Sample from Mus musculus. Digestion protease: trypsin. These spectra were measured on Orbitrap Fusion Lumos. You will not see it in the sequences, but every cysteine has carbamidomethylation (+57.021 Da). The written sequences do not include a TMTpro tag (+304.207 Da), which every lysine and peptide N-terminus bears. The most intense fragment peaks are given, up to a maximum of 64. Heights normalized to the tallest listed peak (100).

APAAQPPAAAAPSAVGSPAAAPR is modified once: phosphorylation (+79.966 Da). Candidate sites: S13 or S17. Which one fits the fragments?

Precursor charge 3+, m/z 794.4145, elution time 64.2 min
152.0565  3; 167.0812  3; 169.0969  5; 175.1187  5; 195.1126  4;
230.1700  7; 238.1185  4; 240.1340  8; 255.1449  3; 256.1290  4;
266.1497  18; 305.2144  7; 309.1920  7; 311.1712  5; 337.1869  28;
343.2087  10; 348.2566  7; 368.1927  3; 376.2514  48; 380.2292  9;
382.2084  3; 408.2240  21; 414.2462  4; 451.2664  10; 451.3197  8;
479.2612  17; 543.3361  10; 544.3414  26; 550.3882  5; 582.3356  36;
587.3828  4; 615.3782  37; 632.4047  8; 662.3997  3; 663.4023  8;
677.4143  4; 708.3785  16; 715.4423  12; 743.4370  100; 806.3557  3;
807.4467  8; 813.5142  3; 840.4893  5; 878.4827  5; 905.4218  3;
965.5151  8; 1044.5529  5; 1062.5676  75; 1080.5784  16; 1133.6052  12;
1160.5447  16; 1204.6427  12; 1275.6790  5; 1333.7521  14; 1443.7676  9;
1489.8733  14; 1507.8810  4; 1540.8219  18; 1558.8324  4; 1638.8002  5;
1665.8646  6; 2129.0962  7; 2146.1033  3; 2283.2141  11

The modification is located at S17, i.e. APAAQPPAAAAPSAVGS(+79.97)PAAAPR. S17 fits y8 at 806.3557 and y9 at 905.4218; the alternative, S13, fails to.

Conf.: almost certain
Peaks accounted for: 743.4370 [b5] | 1062.5676 [y12-H3PO4] | 376.2514 [b1] | 615.3782 [b4] | 582.3356 [y6] | 337.1869 [internal PPAA] | 544.3414 [b3] | 408.2240 [internal PPAAA] | 1540.8219 [y18-H3PO4] | 266.1497 [internal PPA] | 479.2612 [internal PPAAAA] | 1160.5447 [y12] | 708.3785 [y8-H3PO4] | 715.4423 [a5] | 343.2087 [y3] | 1443.7676 [y17-H3PO4] | 807.4467 [y9-H3PO4] | 240.1340 [internal PAA] | 965.5151 [y11-H3PO4] | 348.2566 [a1] | 305.2144 [cleaved tag] | 878.4827 [y10-H3PO4] | 175.1187 [y1] | 169.0969 [internal PA] | 840.4893 [b6] | 311.1712 [internal PAAA] | 1638.8002 [y18] | 1275.6790 [y15-H3PO4] | 587.3828 [a4] | 195.1126 [internal PP] | 414.2462 [y4] | 256.1290 [internal APS] | 238.1185 [internal APS-H2O] | 255.1449 [y2-NH3] | 806.3557 [y8] | 382.2084 [internal PAAAA] | 368.1927 [internal PAAQ] | 905.4218 [y9]